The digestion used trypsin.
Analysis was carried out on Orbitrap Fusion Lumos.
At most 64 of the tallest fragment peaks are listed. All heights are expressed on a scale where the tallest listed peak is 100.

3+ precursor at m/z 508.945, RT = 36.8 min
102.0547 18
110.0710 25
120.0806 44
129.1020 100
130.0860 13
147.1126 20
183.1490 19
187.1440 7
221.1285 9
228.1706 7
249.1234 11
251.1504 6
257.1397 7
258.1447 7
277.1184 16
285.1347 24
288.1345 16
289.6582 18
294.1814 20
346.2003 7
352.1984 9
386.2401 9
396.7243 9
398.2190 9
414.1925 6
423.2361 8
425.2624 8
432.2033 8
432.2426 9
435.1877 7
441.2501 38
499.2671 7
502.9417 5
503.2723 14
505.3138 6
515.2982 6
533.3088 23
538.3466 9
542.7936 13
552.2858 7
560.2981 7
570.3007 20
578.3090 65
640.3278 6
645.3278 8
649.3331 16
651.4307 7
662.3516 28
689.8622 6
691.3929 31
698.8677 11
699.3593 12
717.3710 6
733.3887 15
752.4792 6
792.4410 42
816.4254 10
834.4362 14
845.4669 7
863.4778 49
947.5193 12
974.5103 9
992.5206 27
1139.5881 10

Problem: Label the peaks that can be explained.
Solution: {"y1-18": 129.1020, "y4": 578.3090, "y7": 863.4778, "F immonium": 120.0806, "y6": 792.4410, "y3": 441.2501, "y5": 691.3929, "b6": 662.3516, "y8": 992.5206, "H immonium": 110.0710, "int HF": 285.1347, "b5": 533.3088, "y2": 294.1814, "y9^2+": 570.3007, "y1": 147.1126, "y4^2+": 289.6582, "E immonium": 102.0547, "y11^2+": 649.3331, "int FE": 277.1184, "b7": 733.3887, "precursor-17^3+": 503.2723, "b8": 834.4362, "y1-17": 130.0860, "b10^2+": 542.7936, "b9": 947.5193, "y12^2+": 698.8677, "int TF": 249.1234, "b8-18": 816.4254, "y9": 1139.5881, "b4": 386.2401, "y8-18": 974.5103, "int IHF": 398.2190, "y7^2+": 432.2426, "int TIH": 352.1984, "y6^2+": 396.7243, "y3^2+": 221.1285, "y7-18^2+": 423.2361, "b6-17": 645.3278, "int HFF": 432.2033, "int TIHF": 499.2671, "int GTFE": 435.1877, "int VGT": 258.1447, "b2": 228.1706, "int HF-28": 257.1397, "y5^2+": 346.2003, "y4-18": 560.2981, "y7-18": 845.4669, "b12^2+": 689.8622, "y11-18^2+": 640.3278, "b5-18": 515.2982, "int IH": 251.1504, "a5": 505.3138, "precursor-18^3+": 502.9417}

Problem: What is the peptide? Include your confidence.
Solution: KVGTFEATIHFFK
Reliability: 0.99
Probable co-eluting peptide: GNHNYWTLLHLR (3+, m/z 508.60): y3 425.2624, y4 538.3466, y5 651.4307, y6 752.4792